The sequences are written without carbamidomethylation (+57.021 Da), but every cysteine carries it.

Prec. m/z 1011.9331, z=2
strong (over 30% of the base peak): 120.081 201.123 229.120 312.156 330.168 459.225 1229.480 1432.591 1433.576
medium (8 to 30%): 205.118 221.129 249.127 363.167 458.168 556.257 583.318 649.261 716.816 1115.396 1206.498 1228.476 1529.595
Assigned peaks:
205.118,y2
583.318,y5
1206.498,y10
1432.591,y12
229.120,b2
330.168,b3
1529.595,y13-NH3
312.156,b3-H2O
459.225,b4-H2O
201.123,a2
221.129,internal-TF-CO
249.127,internal-TF
363.167,internal-TFN
120.081,immonium F
Interpretation: DITFNPEDDDYDHQLSV
Match probability: 0.90
Modifications: none | Precursor mass error: +1.3 ppm | Intensity explained: 74% | Backbone bonds with an ion: 6 of 16 | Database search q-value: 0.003 | From protein: Nucleophosmin (npm1a, E7FCU0) | Protein positions: 22-38 | Organism: Danio rerio | Neutral mass: 2021.852 Da | Cleavage: one end was not made by the enzyme

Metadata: Organism of origin: Danio rerio. Sample conditions: material: gut; genotype: wild type. Digestion: trypsin. MS2 spectra: HCD, acquired on Orbitrap Exploris 480.